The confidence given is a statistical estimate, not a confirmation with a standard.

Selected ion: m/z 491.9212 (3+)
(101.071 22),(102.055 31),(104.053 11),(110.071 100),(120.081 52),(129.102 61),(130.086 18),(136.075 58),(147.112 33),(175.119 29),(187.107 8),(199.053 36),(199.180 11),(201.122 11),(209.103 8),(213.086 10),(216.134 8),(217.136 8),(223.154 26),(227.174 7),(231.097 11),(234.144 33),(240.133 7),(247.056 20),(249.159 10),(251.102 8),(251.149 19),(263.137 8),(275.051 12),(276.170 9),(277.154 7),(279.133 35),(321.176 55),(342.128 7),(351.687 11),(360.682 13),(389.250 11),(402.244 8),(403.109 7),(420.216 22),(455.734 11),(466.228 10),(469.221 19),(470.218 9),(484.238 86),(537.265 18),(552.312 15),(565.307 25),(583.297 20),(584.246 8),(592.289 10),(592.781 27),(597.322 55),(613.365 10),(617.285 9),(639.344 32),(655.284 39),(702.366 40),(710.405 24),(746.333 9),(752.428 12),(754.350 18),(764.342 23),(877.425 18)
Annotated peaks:
* 102.055 = imm E
* 120.081 = imm F
* 129.102 = y1-H2O
* 130.086 = y1-NH3
* 136.075 = imm Y
* 147.112 = y1
* 216.134 = y2-H2O
* 234.144 = y2
* 276.170 = b2
* 321.176 = y3
* 466.228 = y4-H2O
* 484.238 = y4
* 597.322 = y5
* 617.285 = b5-H2O
* 710.405 = y6
* 746.333 = b6-H2O
* 764.342 = b6
* 877.425 = b7
Potential peptides: {"FKEETELLYSSK": "very high"}
Molecular formula: C67H104N14O23 | Theoretical neutral mass: 1472.7399 Da | Explained intensity: 42% | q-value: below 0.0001 | Neutral mass: 1472.742 Da | Stretches of unproven order: F1-K2, E3-E6

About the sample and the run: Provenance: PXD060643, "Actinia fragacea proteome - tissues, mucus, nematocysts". Taxonomy: Actinia fragacea. Conditions of this sample: material: nematocysts; extract: SDT buffer protein extract, trypsin digest. The digestion used trypsin. Data were collected on Q Exactive HF.